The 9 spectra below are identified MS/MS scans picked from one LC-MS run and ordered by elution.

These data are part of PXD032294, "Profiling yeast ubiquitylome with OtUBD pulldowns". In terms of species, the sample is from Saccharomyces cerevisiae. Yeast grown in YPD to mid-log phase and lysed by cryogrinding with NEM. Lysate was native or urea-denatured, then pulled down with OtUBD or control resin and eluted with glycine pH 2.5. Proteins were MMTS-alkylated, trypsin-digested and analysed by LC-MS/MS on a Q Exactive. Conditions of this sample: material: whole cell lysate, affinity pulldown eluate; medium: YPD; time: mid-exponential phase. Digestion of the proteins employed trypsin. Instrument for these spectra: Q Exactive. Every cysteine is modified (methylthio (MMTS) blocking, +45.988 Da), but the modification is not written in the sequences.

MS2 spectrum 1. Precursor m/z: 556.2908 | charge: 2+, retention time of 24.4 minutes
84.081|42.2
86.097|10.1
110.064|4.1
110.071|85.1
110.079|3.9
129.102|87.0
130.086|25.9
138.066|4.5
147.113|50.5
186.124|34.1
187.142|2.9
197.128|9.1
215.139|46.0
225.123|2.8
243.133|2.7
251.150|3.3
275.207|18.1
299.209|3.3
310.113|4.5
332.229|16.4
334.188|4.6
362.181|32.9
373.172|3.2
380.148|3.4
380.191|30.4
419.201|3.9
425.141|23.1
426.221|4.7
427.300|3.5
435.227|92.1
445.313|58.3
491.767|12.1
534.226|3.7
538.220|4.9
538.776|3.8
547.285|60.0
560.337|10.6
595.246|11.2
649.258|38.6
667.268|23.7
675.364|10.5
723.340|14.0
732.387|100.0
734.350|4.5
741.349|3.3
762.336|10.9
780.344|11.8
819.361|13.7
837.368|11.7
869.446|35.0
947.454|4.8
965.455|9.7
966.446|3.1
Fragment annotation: 147.113: y1, 275.207: y2, 332.229: y3, 445.313: y4, 560.337: y5, 675.364: y6, 732.387: y7, 869.446: y8, 435.227: y8^2, 491.767: y9^2, 243.133: b2, 380.191: b3, 667.268: b6, 780.344: b7, 837.368: b8, 965.455: b9, 129.102: y1-18, 130.086: y1-17, 427.300: y4-18, 426.221: y8-18^2, 225.123: b2-18, 362.181: b3-18, 419.201: b4-18, 534.226: b5-18, 649.258: b6-18, 762.336: b7-18, 819.361: b8-18, 947.454: b9-18, 215.139: a2, 547.285: precursor-18^2, 186.124: int. GK, 251.150: int. LH, 299.209: int. IGK, 310.113: int. HGD, 425.141: int. HGDD, 84.081: immonium K-17, 86.097: immonium L/I, 110.071: immonium H
Matches: {"ELHGDDIGKK": "confident"}
Error: +0.1 ppm
Explained intensity: 93%
Protein: Sterol 24-C-methyltransferase ERG6 (ERG6, P25087)
Measured neutral mass: 1110.567 Da

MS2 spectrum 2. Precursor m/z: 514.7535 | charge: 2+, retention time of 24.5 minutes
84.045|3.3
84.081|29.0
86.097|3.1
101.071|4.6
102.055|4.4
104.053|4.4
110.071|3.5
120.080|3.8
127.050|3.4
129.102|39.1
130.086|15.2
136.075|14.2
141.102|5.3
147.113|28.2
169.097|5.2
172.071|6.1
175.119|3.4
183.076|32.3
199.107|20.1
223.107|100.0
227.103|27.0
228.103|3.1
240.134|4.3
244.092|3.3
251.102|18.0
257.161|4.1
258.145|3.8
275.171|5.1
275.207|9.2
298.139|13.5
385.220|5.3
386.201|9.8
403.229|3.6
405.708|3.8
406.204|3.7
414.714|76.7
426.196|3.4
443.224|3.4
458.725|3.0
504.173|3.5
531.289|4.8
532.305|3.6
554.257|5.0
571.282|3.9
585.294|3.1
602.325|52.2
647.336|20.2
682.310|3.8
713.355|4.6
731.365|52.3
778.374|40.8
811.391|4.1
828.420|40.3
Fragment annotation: 147.113: y1, 275.171: y2, 403.229: y3, 531.289: y4, 602.325: y5, 731.365: y6, 828.420: y7, 414.714: y7^2, 298.139: b3, 129.102: y1-18, 130.086: y1-17, 257.161: y2-18, 258.145: y2-17, 385.220: y3-18, 386.201: y3-17, 585.294: y5-17, 713.355: y6-18, 811.391: y7-17, 405.708: y7-18^2, 406.204: y7-17^2, 183.076: b2-18, 102.055: a1, 141.102: int. AP-28, 169.097: int. AP, 199.107: int. PE-28, 227.103: int. PE, 426.196: int. PEAQ, 554.257: int. PEAQQ, 682.310: int. PEAQQQ, 84.045: immonium E-18, 84.081: immonium K-17, 101.071: immonium Q
Matches: {"(+42.01)-SAPEAQQQK": "confident"}
Error: -1.0 ppm
Explained intensity: 67%
Protein: Small ribosomal subunit protein uS5 (RPS2, P25443)
Measured neutral mass: 1027.492 Da

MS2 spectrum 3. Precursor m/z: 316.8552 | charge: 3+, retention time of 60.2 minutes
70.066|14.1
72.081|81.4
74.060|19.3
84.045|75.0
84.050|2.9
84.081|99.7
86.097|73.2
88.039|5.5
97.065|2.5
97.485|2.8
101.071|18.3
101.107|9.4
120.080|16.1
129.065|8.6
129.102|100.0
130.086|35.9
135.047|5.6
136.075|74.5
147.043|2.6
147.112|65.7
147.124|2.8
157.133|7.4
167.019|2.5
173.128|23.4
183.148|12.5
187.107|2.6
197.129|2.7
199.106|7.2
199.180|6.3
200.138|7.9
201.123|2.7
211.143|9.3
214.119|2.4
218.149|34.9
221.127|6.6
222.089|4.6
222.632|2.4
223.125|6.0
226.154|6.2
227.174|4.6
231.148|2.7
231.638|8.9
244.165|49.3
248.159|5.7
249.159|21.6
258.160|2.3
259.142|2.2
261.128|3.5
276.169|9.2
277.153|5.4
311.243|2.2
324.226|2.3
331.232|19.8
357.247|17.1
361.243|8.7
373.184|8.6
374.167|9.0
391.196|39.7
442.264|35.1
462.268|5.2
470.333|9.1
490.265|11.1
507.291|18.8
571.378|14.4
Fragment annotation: 147.112: y1, 74.060: y1^2, 218.149: y2, 331.232: y3, 276.169: b2, 391.196: b3, 490.265: b4, 129.102: y1-18, 130.086: y1-17, 200.138: y2-18, 201.123: y2-17, 442.264: y4-17, 258.160: b2-18, 259.142: b2-17, 373.184: b3-18, 374.167: b3-17, 101.107: a1, 462.268: a4, 72.081: immonium V, 84.045: immonium Q-17, 84.081: immonium K-17, 86.097: immonium L/I, 88.039: immonium D, 101.071: immonium Q, 120.080: immonium F
Matches: {"KFDVQLAK": "confident"}
Error: -0.3 ppm
Explained intensity: 67%
Protein: SEC14 cytosolic factor (SEC14, P24280)
Measured neutral mass: 947.544 Da

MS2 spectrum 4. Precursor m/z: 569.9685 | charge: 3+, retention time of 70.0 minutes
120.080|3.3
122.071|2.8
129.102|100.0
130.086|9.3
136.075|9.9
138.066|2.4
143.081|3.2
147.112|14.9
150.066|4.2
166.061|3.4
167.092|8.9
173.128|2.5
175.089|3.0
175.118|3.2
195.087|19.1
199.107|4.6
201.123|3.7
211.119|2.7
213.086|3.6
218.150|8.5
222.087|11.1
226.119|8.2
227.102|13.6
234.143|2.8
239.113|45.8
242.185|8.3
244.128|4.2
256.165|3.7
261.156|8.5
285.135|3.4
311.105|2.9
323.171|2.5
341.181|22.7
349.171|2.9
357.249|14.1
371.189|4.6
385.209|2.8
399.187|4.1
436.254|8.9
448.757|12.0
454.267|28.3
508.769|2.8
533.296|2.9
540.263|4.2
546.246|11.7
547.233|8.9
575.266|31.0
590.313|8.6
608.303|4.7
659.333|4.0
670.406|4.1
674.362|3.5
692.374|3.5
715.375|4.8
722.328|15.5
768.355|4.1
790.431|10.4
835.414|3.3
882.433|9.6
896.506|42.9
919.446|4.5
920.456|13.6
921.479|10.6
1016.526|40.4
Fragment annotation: 147.112: y1, 261.156: y2, 590.313: y5, 790.431: y7, 1016.526: y9, 508.769: y9^2, 239.113: b2, 692.374: b6, 129.102: y1-18, 130.086: y1-17, 244.128: y2-17, 674.362: b6-18, 715.375: b13-18^2, 211.119: a2, 341.181: int. PDK, 454.267: int. PDKI
Matches: {"THPDKIPESLSLENK": "fairly confident"}
Error: -0.1 ppm
Explained intensity: 46%
Protein: Auxilin-like clathrin uncoating factor SWA2 (SWA2, Q06677)
Measured neutral mass: 1706.884 Da

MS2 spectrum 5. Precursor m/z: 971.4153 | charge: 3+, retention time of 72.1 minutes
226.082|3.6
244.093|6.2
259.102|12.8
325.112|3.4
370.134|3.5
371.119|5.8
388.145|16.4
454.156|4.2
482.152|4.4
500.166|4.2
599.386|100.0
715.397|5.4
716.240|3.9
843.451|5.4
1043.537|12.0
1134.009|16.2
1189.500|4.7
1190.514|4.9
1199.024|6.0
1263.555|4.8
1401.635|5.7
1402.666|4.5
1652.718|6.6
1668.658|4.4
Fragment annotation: 599.386: y5, 843.451: y7, 1043.537: y9, 1401.635: y12, 1134.009: y20^2, 259.102: b3, 388.145: b4, 370.134: b4-18, 371.119: b4-17, 500.166: b5-17, 716.240: b7-17, 226.082: int. NE-18, 244.093: int. NE
Matches: {"SGNEEESGNEQVNHNDEAEEDPLLTR": "fairly confident"}
Error: -3.4 ppm
Explained intensity: 79%
Protein: Palmitoyltransferase AKR1 (AKR1, P39010)
Measured neutral mass: 2911.224 Da

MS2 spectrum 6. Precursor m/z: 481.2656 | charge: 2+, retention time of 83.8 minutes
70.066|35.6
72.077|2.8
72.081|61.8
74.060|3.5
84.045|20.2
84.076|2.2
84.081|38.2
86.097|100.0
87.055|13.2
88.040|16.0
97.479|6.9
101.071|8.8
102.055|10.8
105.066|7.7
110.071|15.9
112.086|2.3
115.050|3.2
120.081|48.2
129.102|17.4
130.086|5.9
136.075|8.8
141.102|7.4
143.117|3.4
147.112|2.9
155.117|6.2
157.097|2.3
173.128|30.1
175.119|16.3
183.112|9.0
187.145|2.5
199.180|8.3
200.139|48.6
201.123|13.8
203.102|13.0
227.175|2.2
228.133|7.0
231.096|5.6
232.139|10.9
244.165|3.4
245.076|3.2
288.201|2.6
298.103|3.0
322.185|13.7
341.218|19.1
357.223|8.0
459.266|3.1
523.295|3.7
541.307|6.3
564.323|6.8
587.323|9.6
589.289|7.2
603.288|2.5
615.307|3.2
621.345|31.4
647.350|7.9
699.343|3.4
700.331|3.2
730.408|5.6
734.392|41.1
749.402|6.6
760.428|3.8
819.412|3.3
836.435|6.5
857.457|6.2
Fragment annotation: 175.119: y1, 288.201: y2, 459.266: y4, 587.323: y5, 734.392: y6, 228.133: b2, 87.055: a1, 200.139: a2, 84.045: immonium Q-17, 86.097: immonium L/I, 101.071: immonium Q, 112.086: immonium R-17, 120.081: immonium F
Matches: {"NIFQNGLR": "fairly confident"}
Error: +2.6 ppm
Explained intensity: 39%
Protein: U3 small nucleolar RNA-associated protein 6 (UTP6, Q02354)
Measured neutral mass: 960.517 Da

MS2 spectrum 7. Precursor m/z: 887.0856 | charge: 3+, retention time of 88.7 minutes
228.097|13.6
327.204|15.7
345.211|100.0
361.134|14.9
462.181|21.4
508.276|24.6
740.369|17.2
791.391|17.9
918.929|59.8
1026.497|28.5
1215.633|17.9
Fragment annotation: 345.211: y3, 508.276: y4, 791.391: y7, 918.929: y17^2, 361.134: b4, 462.181: b5, 327.204: y3-18, 228.097: b3-18
Matches: {"SSADTFTISGVSTNKENEGPEYPTK": "fairly confident"}
Error: +2.0 ppm
Explained intensity: 81%
Protein: Probable serine/threonine-protein kinase HSL1 (HSL1, P34244)
Measured neutral mass: 2658.235 Da

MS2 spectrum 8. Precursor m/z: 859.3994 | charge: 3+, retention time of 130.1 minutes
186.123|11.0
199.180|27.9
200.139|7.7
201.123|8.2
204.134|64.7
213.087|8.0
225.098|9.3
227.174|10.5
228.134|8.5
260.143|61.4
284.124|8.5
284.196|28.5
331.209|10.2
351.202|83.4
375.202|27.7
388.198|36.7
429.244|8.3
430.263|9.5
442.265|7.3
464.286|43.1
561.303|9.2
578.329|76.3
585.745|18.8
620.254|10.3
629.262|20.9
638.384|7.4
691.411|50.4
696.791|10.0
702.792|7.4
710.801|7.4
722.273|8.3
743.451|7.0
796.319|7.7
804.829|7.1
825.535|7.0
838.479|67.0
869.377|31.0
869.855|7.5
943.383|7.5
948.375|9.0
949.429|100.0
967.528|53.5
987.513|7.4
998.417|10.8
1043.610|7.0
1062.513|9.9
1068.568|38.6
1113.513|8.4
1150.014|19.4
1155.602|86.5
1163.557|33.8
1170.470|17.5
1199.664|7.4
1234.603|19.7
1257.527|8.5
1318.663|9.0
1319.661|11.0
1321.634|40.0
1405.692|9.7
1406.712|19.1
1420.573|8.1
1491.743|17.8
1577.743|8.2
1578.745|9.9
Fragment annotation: 204.134: y2, 351.202: y3, 464.286: y4, 578.329: y5, 691.411: y6, 838.479: y7, 967.528: y8, 1068.568: y9, 1155.602: y10, 1318.663: y11, 1405.692: y12, 1577.743: y14, 260.143: b2, 388.198: b3, 1170.470: b10, 585.745: b10^2, 1257.527: b11, 629.262: b11^2, 1420.573: b12, 710.801: b12^2, 804.829: b14^2, 186.123: y2-18, 561.303: y5-17, 1150.014: y20-17^2, 620.254: b11-18^2, 796.319: b14-17^2, 200.139: int. IN-28, 225.098: int. SH, 228.134: int. IN, 375.202: int. FIN, 1319.661: y11 13C, 1578.745: y14 13C
Matches: {"MKQEQSHEGDSYSTEFINLFGK picked at isotope +1": "fairly confident"}
Explained intensity: 64%
Measured neutral mass: 2575.176 Da (M+1 peak)

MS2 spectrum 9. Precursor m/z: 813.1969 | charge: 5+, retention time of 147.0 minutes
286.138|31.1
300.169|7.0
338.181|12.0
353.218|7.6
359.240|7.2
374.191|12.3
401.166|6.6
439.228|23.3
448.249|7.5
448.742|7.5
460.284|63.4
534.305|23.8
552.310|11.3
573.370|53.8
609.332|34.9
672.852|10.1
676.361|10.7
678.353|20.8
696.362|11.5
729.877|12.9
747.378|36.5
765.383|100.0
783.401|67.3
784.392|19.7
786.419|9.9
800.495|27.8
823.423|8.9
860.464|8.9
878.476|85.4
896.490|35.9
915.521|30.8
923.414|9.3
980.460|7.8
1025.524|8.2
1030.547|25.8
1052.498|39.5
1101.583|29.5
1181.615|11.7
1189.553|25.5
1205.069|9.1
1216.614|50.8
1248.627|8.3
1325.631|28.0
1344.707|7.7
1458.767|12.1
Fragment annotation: 359.240: y3, 460.284: y4, 573.370: y5, 800.495: y7, 915.521: y8, 1030.547: y9, 1101.583: y10, 1216.614: y11, 1344.707: y12, 672.852: y12^2, 1458.767: y13, 729.877: y13^2, 786.419: y14^2, 1025.524: y18^2, 765.383: y20^3, 1205.069: y21^2, 923.414: y24^3, 1325.631: y36^3, 338.181: b3, 439.228: b4, 552.310: b5, 609.332: b6, 696.362: b7, 783.401: b8, 896.490: b9, 448.742: b9^2, 1181.615: b12, 534.305: b5-18, 678.353: b7-18, 878.476: b9-18, 286.138: int. LDG, 401.166: int. DGLD
Matches: {"SHITLGSSILDGLDDEDDEHNQVLNKDADDNLITAIR": "confident"}
Error: +0.5 ppm
Explained intensity: 81%
Protein: Protein OPY2 (OPY2, Q06810)
Measured neutral mass: 4060.948 Da